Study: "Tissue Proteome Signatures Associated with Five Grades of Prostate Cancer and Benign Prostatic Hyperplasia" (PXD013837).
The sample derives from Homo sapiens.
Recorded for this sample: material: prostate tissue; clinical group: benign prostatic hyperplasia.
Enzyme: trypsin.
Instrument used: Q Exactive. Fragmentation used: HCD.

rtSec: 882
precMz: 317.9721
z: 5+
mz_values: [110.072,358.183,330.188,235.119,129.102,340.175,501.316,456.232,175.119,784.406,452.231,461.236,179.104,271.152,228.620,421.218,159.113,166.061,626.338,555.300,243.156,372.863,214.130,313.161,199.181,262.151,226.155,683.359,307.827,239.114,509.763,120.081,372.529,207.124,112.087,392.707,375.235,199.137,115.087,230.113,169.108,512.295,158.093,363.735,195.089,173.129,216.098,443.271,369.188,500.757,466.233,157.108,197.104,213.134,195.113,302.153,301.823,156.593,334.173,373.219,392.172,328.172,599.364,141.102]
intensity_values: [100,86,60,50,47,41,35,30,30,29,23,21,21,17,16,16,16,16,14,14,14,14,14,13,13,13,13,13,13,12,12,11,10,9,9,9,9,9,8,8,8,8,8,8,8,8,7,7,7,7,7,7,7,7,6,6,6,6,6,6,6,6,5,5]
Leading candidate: RGGSLPPHTQVHGSR
Chance of being right: 99%
Chemical formula: C66H108N26O20 | Theoretical neutral mass: 1584.8233 Da | Mass error: +0.5 ppm | Intensity explained: 66% | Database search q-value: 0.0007 | Species: Homo sapiens | Stretches of unproven order: R1-G2, H12-G13
Ions assigned: {"175.119": "y1 +R", "262.151": "y2 +S", "456.232": "y4 +HG", "228.620": "y4 2+", "555.300": "y5 +V", "683.359": "y6 +Q", "784.406": "y7 +T", "392.707": "y7 2+", "461.236": "y8 2+ +H", "307.827": "y8 3+", "509.763": "y9 2+ +P", "340.175": "y9 3+", "372.529": "y10 3+ +P", "214.130": "b2 +RG", "271.152": "b3 +G", "358.183": "b4 +S", "157.108": "y1-H2O", "158.093": "y1-NH3", "452.231": "y8-H2O 2+", "500.757": "y9-H2O 2+", "197.104": "b2-NH3", "243.156": "a3", "330.188": "a4", "195.089": "internal HG", "195.113": "internal PP", "207.124": "internal PH-CO", "230.113": "internal TQ", "235.119": "internal PH", "239.114": "internal HT", "110.072": "imm. H", "112.087": "imm. R-NH3", "372.863": "y10 3+ 13C"}